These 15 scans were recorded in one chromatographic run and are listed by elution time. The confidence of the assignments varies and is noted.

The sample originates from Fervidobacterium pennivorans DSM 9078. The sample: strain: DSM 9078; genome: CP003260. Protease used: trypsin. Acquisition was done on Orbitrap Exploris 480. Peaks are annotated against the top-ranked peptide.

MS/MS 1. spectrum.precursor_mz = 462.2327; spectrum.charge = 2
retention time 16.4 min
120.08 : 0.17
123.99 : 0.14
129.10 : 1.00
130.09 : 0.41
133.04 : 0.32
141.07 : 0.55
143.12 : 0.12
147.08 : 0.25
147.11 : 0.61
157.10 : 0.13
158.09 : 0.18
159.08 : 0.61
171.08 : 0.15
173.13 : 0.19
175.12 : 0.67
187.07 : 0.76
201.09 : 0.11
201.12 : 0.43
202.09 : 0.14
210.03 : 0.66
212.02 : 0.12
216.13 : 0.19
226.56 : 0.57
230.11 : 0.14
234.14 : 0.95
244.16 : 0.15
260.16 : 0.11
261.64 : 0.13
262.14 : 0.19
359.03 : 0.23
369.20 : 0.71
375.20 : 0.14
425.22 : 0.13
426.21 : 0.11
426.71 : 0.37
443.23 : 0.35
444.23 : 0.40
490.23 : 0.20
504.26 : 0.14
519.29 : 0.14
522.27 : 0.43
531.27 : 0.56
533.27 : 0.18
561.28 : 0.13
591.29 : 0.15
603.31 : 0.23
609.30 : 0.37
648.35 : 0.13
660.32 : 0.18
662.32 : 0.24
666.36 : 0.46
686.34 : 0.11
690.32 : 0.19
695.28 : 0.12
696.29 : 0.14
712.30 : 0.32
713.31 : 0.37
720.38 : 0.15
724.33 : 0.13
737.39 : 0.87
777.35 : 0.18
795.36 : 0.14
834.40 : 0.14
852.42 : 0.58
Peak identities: 147.11 -> y1 | 234.14 -> y2 | 519.29 -> y4 | 666.36 -> y5 | 737.39 -> y6 | 369.20 -> y6²⁺ | 852.42 -> y7 | 426.71 -> y7²⁺ | 187.07 -> b2 | 561.28 -> b5 | 690.32 -> b6 | 777.35 -> b7 | 129.10 -> y1-H2O | 130.09 -> y1-NH3 | 216.13 -> y2-H2O | 648.35 -> y5-H2O | 834.40 -> y7-H2O | 159.08 -> a2 | 230.11 -> a3 | 662.32 -> a6 | 504.26 -> AFRE internal | 120.08 -> F immonium
Ranking:
#1 ADAFRESK | 0.99
Elemental formula: C39H62N12O14
Calculated monoisotopic mass: 922.4508 Da
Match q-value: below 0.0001

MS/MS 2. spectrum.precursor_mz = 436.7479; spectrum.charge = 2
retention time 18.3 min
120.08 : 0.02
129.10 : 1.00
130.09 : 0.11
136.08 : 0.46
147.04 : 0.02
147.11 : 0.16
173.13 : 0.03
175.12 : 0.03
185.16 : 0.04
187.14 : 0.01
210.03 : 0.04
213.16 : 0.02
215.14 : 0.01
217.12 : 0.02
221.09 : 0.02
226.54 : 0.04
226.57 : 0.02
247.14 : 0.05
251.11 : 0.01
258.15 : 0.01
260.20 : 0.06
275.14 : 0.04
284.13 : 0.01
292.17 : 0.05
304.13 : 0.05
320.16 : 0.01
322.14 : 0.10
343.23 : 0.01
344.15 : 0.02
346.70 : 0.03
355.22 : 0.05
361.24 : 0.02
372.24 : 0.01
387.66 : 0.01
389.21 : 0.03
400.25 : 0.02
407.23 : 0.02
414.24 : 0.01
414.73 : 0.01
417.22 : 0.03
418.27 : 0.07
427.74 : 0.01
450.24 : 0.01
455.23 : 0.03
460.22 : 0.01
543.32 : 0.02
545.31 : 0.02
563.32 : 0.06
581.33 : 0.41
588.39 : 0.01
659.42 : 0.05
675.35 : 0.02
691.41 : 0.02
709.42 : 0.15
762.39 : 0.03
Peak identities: 147.11 -> y1 | 260.20 -> y2 | 361.24 -> y3 | 418.27 -> y4 | 581.33 -> y5 | 709.42 -> y6 | 355.22 -> y6²⁺ | 292.17 -> b2 | 455.23 -> b3 | 129.10 -> y1-H2O | 130.09 -> y1-NH3 | 343.23 -> y3-H2O | 400.25 -> y4-H2O | 563.32 -> y5-H2O | 691.41 -> y6-H2O | 346.70 -> y6-NH3²⁺ | 275.14 -> b2-NH3 | 427.74 -> precursor-H2O²⁺ | 187.14 -> TI-CO internal | 215.14 -> TI internal | 221.09 -> YG internal | 304.13 -> YGT-H2O internal | 322.14 -> YGT internal | 136.08 -> Y immonium
Ranking:
#1 YKYGTIK | 0.99
Elemental formula: C42H65N9O11
Calculated monoisotopic mass: 871.4804 Da
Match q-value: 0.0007

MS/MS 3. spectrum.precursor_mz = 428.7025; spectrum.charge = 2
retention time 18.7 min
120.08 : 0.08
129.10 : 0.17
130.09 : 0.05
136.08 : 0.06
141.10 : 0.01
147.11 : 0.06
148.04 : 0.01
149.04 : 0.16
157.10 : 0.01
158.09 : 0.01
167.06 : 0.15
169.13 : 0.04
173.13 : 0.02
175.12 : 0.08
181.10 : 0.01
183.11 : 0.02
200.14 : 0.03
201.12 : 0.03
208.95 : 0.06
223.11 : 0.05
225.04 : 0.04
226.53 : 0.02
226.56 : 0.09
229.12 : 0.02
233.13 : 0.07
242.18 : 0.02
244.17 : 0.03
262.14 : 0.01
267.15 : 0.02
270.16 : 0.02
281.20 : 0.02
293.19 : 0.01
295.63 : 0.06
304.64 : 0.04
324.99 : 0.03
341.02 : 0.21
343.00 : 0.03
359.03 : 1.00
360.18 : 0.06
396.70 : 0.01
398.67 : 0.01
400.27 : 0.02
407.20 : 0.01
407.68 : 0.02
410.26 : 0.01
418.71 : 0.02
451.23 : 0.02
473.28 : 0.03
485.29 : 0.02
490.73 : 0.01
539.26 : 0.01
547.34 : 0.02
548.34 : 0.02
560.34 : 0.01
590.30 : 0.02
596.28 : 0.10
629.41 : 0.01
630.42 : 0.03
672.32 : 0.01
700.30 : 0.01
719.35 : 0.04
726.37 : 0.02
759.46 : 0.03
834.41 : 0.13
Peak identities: 175.12 -> y1 | 539.26 -> y4 | 596.28 -> y5 | 158.09 -> y1-NH3 | 233.13 -> a2 | 396.70 -> precursor-CH4SO²⁺ | 136.08 -> Y immonium
Ranking:
#1 M[+15.9949]IGYNSR | 0.55

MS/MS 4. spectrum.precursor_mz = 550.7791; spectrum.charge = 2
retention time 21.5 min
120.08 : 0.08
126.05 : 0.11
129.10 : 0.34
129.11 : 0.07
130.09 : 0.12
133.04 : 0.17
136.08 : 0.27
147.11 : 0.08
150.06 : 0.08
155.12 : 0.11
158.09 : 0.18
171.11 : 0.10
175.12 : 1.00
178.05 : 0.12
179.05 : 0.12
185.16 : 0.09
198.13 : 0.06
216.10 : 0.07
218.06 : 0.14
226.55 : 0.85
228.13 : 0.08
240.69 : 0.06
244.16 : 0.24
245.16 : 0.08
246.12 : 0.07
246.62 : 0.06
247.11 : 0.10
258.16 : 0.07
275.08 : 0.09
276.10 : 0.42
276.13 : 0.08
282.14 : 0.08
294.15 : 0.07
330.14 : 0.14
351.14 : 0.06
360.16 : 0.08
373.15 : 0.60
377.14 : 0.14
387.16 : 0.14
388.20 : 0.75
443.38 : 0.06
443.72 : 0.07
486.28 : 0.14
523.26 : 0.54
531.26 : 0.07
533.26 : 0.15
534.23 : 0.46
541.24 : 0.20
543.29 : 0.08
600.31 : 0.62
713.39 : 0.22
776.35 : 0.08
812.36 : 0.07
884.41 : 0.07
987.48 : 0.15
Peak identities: 147.11 -> y1 | 244.16 -> y2 | 543.29 -> y6 | 600.31 -> y7 | 713.39 -> y8 | 171.11 -> b2 | 228.13 -> b3 | 129.10 -> y1-H2O | 130.09 -> y1-NH3 | 133.04 -> C(cam) immonium
Ranking:
#1 LGGC[+57.0215]IGGGGQPK | 0.99
Elemental formula: C45H77N15O15S
Calculated monoisotopic mass: 1099.5444 Da
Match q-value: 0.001

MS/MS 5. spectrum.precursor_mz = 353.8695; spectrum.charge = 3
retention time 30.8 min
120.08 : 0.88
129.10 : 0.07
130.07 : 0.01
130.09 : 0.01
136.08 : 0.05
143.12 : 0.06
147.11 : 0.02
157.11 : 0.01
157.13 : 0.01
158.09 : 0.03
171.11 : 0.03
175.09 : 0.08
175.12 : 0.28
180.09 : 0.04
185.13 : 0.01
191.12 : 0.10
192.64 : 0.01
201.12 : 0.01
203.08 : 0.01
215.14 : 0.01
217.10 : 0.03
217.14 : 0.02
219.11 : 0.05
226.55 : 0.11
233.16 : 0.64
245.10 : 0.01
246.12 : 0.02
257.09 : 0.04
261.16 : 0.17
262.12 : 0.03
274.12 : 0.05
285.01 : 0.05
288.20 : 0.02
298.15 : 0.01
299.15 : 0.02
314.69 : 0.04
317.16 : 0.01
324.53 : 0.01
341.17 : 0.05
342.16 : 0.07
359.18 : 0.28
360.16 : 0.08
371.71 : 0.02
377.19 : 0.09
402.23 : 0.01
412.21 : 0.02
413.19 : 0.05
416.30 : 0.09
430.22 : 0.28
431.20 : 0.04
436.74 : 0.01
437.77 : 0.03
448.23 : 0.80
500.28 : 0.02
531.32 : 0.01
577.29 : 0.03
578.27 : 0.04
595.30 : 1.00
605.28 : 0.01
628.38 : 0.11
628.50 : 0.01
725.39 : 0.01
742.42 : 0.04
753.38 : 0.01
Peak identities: 147.11 -> y1 | 416.30 -> y3 | 531.32 -> y4 | 628.38 -> y5 | 314.69 -> y5²⁺ | 742.42 -> y6 | 371.71 -> y6²⁺ | 171.11 -> b2 | 129.10 -> y1-H2O | 130.09 -> y1-NH3 | 725.39 -> y6-NH3 | 143.12 -> a2 | 120.08 -> F immonium
Ranking:
#1 VAFNPDLRK | 0.90
Elemental formula: C48H78N14O13
Calculated monoisotopic mass: 1058.5873 Da
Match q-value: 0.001

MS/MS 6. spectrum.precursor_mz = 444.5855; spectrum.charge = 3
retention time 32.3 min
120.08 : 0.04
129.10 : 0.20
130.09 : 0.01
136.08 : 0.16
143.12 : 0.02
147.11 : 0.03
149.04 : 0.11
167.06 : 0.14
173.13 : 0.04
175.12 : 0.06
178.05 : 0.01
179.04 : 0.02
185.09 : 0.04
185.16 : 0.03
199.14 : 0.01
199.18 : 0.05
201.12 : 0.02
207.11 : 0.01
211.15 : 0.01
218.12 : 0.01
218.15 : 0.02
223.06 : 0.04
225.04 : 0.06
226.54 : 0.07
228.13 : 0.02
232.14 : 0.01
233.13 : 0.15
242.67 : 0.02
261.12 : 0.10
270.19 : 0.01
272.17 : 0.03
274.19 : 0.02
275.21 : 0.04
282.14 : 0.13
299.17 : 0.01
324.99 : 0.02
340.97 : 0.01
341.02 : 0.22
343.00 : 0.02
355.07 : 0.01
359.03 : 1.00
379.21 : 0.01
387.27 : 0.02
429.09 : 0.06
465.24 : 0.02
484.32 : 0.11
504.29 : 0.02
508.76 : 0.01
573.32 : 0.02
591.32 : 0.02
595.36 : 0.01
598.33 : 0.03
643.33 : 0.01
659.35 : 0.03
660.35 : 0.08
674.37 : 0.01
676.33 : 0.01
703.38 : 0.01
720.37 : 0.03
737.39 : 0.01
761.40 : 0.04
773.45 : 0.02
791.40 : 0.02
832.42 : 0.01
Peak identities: 175.12 -> y1 | 274.19 -> y2 | 387.27 -> y3 | 484.32 -> y4 | 242.67 -> y4²⁺ | 270.19 -> b2 | 504.29 -> b4 | 591.32 -> b5 | 720.37 -> b6 | 595.36 -> y5-NH3 | 573.32 -> b5-H2O | 136.08 -> Y immonium
Ranking:
#1 LRYASEQPLVR | 0.90
Elemental formula: C59H98N18O17
Calculated monoisotopic mass: 1330.7357 Da
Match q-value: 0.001

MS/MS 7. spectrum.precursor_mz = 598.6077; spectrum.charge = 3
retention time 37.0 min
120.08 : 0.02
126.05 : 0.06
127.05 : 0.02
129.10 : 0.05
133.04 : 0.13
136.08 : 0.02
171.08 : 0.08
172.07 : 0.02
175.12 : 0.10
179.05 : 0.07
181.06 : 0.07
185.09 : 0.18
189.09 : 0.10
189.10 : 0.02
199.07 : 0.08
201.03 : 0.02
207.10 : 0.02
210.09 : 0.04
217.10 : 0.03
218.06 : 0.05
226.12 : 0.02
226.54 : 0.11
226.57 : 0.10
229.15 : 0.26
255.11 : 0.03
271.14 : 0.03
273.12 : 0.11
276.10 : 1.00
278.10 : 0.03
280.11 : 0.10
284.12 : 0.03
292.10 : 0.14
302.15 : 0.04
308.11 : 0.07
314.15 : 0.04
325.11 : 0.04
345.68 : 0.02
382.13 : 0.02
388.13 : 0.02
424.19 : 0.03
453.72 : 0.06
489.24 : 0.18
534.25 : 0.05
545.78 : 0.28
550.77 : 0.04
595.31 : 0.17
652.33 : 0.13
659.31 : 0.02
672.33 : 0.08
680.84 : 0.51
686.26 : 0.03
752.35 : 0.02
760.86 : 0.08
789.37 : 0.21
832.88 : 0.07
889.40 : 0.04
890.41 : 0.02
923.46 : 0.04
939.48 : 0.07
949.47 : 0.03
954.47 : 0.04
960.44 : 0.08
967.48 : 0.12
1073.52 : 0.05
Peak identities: 175.12 -> y1 | 534.25 -> y4 | 345.68 -> y5²⁺ | 453.72 -> y7²⁺ | 489.24 -> y8²⁺ | 545.78 -> y9²⁺ | 595.31 -> y10²⁺ | 652.33 -> y11²⁺ | 680.84 -> y12²⁺ | 760.86 -> y13²⁺ | 789.37 -> y14²⁺ | 832.88 -> y15²⁺ | 889.40 -> y7-NH3 | 960.44 -> y8-NH3 | 1073.52 -> y9-NH3 | 672.33 -> y12-NH3²⁺ | 752.35 -> y13-NH3²⁺ | 199.07 -> b2-H2O | 686.26 -> b7-H2O | 189.09 -> a2 | 271.14 -> GNV internal | 133.04 -> C(cam) immonium
Ranking:
#1 ESGC[+57.0215]GNVIASERPMMR | 0.99
Elemental formula: C70H120N24O25S3
Calculated monoisotopic mass: 1792.8019 Da
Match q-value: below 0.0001

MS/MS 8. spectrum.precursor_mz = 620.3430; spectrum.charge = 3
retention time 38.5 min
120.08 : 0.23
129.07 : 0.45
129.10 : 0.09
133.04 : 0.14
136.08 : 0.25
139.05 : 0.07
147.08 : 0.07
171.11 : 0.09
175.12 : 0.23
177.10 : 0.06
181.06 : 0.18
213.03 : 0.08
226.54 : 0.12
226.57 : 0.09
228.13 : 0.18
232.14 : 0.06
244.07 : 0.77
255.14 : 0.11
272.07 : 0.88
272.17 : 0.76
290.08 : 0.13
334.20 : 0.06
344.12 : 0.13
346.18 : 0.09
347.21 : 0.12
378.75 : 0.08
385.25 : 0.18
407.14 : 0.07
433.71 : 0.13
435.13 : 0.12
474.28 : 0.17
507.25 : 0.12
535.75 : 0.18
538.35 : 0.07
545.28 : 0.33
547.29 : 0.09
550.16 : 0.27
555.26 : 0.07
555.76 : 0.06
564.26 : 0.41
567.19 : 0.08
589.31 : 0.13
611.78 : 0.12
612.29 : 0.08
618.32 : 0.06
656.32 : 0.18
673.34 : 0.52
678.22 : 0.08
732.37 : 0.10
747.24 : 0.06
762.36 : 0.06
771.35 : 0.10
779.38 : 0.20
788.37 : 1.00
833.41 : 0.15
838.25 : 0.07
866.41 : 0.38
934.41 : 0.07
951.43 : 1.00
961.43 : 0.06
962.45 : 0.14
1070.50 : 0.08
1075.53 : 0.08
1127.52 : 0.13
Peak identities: 175.12 -> y1 | 547.29 -> y5 | 618.32 -> y6 | 732.37 -> y7 | 833.41 -> y8 | 962.45 -> y9 | 1075.53 -> y10 | 538.35 -> b5 | 334.20 -> b6-H2O²⁺ | 120.08 -> F immonium
Ranking:
#1 GRPVKFVIETNAGN[+0.9840]TVR | 0.80

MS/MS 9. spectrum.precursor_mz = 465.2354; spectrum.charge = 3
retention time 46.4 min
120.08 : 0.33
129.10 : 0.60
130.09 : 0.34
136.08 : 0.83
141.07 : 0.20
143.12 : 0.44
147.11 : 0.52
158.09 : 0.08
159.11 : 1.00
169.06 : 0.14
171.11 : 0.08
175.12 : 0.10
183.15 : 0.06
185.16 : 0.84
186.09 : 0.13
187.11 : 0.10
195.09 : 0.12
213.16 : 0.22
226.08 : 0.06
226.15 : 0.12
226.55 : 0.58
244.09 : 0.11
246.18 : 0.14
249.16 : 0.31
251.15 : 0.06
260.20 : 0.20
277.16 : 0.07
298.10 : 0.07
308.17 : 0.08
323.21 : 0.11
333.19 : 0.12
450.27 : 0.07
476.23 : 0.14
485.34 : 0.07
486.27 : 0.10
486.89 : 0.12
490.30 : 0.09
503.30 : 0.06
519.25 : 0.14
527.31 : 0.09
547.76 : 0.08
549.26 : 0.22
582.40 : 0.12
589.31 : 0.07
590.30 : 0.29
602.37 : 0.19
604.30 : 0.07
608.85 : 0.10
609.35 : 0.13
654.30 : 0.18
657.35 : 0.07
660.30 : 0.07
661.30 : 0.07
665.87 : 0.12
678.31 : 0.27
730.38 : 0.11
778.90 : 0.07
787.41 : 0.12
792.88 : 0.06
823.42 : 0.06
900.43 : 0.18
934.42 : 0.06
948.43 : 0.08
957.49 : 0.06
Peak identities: 147.11 -> y1 | 246.18 -> y2 | 490.30 -> y4 | 900.43 -> y7 | 519.25 -> y8²⁺ | 547.76 -> y9²⁺ | 604.30 -> y10²⁺ | 187.11 -> b2 | 654.30 -> b6 | 129.10 -> y1-H2O | 130.09 -> y1-NH3 | 159.11 -> a2 | 308.17 -> IGH internal | 120.08 -> F immonium | 136.08 -> Y immonium
Ranking:
#1 SVIGHC[+57.0215]YSPFVK | 0.99
Elemental formula: C64H96N16O17S
Calculated monoisotopic mass: 1392.6860 Da
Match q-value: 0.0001

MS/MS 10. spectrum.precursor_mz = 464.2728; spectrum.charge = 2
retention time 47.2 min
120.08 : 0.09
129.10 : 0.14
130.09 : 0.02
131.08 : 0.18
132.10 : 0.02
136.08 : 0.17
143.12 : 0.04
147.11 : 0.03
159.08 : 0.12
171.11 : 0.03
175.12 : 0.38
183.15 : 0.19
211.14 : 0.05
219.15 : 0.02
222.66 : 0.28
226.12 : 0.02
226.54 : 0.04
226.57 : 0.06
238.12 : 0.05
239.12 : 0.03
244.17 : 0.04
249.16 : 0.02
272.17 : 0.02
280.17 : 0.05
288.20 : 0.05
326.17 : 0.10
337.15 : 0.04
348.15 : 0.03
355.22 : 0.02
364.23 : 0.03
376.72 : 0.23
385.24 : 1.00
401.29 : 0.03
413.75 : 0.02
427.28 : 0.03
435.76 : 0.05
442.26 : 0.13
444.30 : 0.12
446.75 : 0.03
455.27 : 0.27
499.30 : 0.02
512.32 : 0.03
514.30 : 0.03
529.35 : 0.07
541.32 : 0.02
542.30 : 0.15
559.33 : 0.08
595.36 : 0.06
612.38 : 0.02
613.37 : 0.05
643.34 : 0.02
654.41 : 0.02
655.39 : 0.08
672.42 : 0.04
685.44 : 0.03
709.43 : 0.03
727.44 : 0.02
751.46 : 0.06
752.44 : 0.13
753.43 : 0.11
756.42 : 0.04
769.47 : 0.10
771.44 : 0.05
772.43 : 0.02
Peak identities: 175.12 -> y1 | 444.30 -> y3 | 559.33 -> y4 | 280.17 -> y4²⁺ | 672.42 -> y5 | 769.47 -> y6 | 385.24 -> y6²⁺ | 435.76 -> y7²⁺ | 159.08 -> b2 | 427.28 -> y3-NH3 | 541.32 -> y4-H2O | 542.30 -> y4-NH3 | 654.41 -> y5-H2O | 655.39 -> y5-NH3 | 751.46 -> y6-H2O | 752.44 -> y6-NH3 | 376.72 -> y6-NH3²⁺ | 238.12 -> b3-H2O | 131.08 -> a2 | 455.27 -> precursor-H2O²⁺ | 183.15 -> PI-CO internal | 211.14 -> PI internal | 326.17 -> PID internal | 595.36 -> PIDLR internal
Ranking:
#1 GTPIDLRR | 0.99
Elemental formula: C39H70N14O12
Calculated monoisotopic mass: 926.5298 Da
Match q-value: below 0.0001

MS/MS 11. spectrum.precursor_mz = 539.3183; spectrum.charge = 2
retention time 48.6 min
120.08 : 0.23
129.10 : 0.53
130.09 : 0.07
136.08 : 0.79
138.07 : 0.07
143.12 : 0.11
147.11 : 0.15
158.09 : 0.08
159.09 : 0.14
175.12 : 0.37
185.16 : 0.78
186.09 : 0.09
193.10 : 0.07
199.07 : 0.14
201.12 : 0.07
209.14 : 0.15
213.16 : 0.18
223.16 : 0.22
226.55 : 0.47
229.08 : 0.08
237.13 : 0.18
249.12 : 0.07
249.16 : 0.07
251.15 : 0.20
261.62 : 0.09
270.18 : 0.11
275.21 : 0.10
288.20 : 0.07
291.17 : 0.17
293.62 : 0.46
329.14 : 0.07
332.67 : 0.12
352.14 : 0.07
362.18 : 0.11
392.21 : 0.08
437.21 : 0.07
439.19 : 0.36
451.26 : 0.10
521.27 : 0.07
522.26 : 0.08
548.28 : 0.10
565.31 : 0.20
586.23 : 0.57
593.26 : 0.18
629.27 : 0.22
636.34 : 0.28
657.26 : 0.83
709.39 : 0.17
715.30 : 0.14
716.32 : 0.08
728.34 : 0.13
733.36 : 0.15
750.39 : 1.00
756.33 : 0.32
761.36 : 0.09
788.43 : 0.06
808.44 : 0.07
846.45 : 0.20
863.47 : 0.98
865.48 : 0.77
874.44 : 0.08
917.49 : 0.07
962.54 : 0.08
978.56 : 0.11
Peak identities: 147.11 -> y1 | 275.21 -> y2 | 709.39 -> y6 | 865.48 -> y8 | 978.56 -> y9 | 213.16 -> b2 | 270.18 -> b3 | 129.10 -> y1-H2O | 130.09 -> y1-NH3 | 185.16 -> a2 | 120.08 -> F immonium
Ranking:
#1 VIGVTEGFKK | 0.85
Elemental formula: C50H84N12O14
Calculated monoisotopic mass: 1076.6230 Da
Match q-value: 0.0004

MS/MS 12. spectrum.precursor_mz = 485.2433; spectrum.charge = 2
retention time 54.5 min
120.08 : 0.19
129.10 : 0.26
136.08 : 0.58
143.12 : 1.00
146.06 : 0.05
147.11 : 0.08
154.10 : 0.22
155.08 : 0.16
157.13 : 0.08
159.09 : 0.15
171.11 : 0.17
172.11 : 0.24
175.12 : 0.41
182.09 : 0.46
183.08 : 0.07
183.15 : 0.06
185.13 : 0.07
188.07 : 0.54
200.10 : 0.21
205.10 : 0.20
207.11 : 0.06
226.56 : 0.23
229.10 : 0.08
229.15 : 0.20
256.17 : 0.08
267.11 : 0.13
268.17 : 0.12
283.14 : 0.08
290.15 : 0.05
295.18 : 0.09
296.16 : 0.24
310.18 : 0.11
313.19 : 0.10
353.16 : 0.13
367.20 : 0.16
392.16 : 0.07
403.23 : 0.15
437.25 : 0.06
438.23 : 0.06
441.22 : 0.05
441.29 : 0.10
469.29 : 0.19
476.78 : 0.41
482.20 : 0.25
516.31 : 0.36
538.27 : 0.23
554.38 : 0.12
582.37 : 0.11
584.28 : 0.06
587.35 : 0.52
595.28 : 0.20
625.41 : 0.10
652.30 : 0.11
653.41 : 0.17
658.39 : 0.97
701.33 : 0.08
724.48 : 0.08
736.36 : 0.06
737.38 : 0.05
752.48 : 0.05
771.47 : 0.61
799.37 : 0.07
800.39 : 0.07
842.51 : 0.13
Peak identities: 205.10 -> y1 | 584.28 -> y4 | 799.37 -> y6 | 171.11 -> b2 | 652.30 -> b6 | 143.12 -> a2 | 159.09 -> W immonium
Ranking:
#1 GISQHELW | 0.50

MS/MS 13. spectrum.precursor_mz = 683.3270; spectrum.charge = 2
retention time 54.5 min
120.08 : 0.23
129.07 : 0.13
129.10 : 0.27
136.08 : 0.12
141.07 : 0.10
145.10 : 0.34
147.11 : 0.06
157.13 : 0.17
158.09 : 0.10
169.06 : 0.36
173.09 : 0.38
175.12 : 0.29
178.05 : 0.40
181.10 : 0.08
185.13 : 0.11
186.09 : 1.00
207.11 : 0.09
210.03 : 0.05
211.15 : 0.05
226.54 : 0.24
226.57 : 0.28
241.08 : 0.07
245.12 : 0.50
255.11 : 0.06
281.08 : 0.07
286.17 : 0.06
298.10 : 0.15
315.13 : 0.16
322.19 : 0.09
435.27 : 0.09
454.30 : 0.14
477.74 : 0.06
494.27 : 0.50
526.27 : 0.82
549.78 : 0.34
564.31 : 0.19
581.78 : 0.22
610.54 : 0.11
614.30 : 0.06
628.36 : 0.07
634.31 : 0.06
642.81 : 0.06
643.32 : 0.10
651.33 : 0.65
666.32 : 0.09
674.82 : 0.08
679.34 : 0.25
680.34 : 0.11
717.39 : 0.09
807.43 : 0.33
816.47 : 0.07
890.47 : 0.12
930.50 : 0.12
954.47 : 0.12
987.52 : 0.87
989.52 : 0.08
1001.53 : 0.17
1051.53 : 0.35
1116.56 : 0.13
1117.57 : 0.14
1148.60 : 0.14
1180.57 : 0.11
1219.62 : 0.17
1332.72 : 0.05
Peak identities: 175.12 -> y1 | 322.19 -> y2 | 435.27 -> y3 | 564.31 -> y4 | 679.34 -> y5 | 807.43 -> y6 | 954.47 -> y7 | 477.74 -> y7²⁺ | 1051.53 -> y8 | 526.27 -> y8²⁺ | 1180.57 -> y9 | 186.09 -> b2 | 315.13 -> b3 | 890.47 -> y7-CH4SO | 987.52 -> y8-CH4SO | 494.27 -> y8-CH4SO²⁺ | 1116.56 -> y9-CH4SO | 581.78 -> y9-H2O²⁺ | 169.06 -> b2-NH3 | 298.10 -> b3-NH3 | 158.09 -> a2 | 651.33 -> precursor-CH4SO²⁺ | 674.82 -> precursor-NH3²⁺ | 120.08 -> F immonium | 1117.57 -> y9-CH4SO M+1
Ranking:
#1 GQEPM[+15.9949]KDEIFR | 0.99
Elemental formula: C58H92N16O20S
Calculated monoisotopic mass: 1364.6395 Da
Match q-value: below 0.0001

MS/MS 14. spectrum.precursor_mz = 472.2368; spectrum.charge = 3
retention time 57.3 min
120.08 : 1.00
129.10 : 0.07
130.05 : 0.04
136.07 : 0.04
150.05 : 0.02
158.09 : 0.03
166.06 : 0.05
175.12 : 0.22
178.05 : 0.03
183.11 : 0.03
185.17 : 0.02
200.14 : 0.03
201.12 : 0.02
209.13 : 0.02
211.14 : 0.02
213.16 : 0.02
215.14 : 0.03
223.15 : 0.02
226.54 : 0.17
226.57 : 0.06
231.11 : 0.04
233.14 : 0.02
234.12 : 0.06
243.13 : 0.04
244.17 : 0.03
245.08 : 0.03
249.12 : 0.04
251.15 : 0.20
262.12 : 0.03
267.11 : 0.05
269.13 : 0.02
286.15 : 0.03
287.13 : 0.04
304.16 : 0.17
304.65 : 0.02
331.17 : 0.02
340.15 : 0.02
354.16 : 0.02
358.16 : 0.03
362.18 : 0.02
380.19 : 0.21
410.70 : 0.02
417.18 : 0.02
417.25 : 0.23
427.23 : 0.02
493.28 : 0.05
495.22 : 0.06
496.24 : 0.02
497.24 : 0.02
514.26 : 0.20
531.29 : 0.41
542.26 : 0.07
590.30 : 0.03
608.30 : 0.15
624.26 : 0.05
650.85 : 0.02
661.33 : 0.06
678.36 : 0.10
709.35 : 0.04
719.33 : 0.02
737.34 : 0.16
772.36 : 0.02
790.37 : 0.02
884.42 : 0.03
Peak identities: 175.12 -> y1 | 304.16 -> y2 | 417.25 -> y3 | 209.13 -> y3²⁺ | 531.29 -> y4 | 678.36 -> y5 | 251.15 -> b2 | 380.19 -> b3 | 493.28 -> b4 | 608.30 -> b5 | 304.65 -> b5²⁺ | 737.34 -> b6 | 158.09 -> y1-NH3 | 286.15 -> y2-H2O | 287.13 -> y2-NH3 | 514.26 -> y4-NH3 | 661.33 -> y5-NH3 | 331.17 -> y5-NH3²⁺ | 790.37 -> y6-NH3 | 233.14 -> b2-H2O | 362.18 -> b3-H2O | 590.30 -> b5-H2O | 719.33 -> b6-H2O | 223.15 -> a2 | 709.35 -> a6 | 215.14 -> EL-CO internal | 234.12 -> FN-CO internal | 243.13 -> EL internal | 245.08 -> DE internal | 262.12 -> FN internal | 267.11 -> HE internal | 340.15 -> ELD-H2O internal | 358.16 -> ELD internal | 495.22 -> HELD internal | 120.08 -> F immonium
Ranking:
#1 LHELDEFNLER | 0.99
Elemental formula: C62H95N17O21
Calculated monoisotopic mass: 1413.6888 Da
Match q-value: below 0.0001

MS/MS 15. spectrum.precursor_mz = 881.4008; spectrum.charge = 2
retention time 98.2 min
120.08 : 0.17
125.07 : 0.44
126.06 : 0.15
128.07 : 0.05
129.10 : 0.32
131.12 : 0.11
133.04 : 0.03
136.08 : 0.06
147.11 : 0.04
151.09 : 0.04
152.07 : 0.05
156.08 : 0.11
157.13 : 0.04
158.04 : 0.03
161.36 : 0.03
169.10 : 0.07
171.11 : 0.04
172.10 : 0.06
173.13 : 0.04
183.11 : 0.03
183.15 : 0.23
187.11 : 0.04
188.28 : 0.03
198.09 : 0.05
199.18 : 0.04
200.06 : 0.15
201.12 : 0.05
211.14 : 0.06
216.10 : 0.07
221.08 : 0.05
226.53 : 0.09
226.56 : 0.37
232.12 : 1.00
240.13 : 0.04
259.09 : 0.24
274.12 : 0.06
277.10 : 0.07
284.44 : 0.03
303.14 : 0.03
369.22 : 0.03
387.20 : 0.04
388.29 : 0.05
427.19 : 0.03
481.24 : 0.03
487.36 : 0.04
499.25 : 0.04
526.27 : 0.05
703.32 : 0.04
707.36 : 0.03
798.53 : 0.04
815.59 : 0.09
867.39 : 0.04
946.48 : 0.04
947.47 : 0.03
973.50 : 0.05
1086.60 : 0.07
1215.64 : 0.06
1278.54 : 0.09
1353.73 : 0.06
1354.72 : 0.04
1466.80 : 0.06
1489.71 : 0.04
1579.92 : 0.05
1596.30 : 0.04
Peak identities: 156.08 -> y1 | 303.14 -> y2 | 1278.54 -> y11 | 274.12 -> b2 | 947.47 -> b9 | 120.08 -> F immonium | 133.04 -> C(cam) immonium | 136.08 -> Y immonium
Ranking:
#1 LC[+57.0215]PIGTFGTFDSYFH | 0.25
#2 IC[+57.0215]PIGTFGTFDSYFH | 0.25
The sequence fits with Ile and with Leu.